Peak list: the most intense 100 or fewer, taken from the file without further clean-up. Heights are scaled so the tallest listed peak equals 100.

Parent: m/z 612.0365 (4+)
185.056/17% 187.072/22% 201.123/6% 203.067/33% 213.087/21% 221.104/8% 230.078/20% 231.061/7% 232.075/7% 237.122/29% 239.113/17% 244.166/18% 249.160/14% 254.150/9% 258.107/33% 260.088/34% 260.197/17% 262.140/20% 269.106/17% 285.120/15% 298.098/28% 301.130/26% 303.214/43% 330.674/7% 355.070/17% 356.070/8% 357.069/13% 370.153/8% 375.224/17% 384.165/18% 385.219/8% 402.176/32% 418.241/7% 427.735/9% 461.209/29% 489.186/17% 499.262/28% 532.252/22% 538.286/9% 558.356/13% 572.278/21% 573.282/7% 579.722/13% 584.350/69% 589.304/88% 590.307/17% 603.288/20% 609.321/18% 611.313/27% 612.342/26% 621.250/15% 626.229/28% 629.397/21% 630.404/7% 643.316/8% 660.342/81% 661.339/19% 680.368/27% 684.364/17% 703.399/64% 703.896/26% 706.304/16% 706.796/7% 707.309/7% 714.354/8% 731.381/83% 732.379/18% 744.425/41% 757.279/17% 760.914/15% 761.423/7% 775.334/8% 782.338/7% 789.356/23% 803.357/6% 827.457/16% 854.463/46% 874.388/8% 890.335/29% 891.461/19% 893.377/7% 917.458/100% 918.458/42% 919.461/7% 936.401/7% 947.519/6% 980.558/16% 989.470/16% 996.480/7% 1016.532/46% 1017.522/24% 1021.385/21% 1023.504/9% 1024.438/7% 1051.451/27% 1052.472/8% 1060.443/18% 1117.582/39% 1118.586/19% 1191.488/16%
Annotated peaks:
244.166 a3
254.150 b3-18
258.107 int(AAD)
303.214 y2
330.674 y6^2+
370.153 int(MHT)
402.176 b7^2+
418.241 y3
572.278 b5
573.282 b5 isotope
589.304 y5
590.307 y5 isotope
643.316 y6-17
660.342 y6
661.339 y6 isotope
706.304 b13-18^2+
714.354 y7-17
731.381 y7
732.379 y7 isotope
803.357 b7
874.388 b8
917.458 y8
918.458 y8 isotope
919.461 y8 2nd isotope
1016.532 y9
1060.443 b10
1117.582 y10
1118.586 y10 isotope
1191.488 b11
Peptide call: AVTYHC(+57.02)AAADMHTVWAAGNDRK, probability 99%
Theoretical neutral mass: 2444.1114 Da
Share of listed intensity explained: 38%
Cleavages seen: 13 of 21
Protein match: Uncharacterized protein (LMXM_16_1550, E9AQW8)
Stretches of unproven order: A1-H5, C6-A7, A9-D10, G18-N19, R21-K22

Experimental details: In terms of species, the sample is from Leishmania mexicana MHOM/GT/2001/U1103. Experimental condition: strain: MHOM/GT/2001/U1103 Cas9 T7; material: flagellar skeletons (axonemes) of promastigotes; genotype: parental (Cas9 T7); extract: detergent- and salt-insoluble flagellar skeleton fraction. The protease here was trypsin. Instrument: Q Exactive (fragmentation by HCD).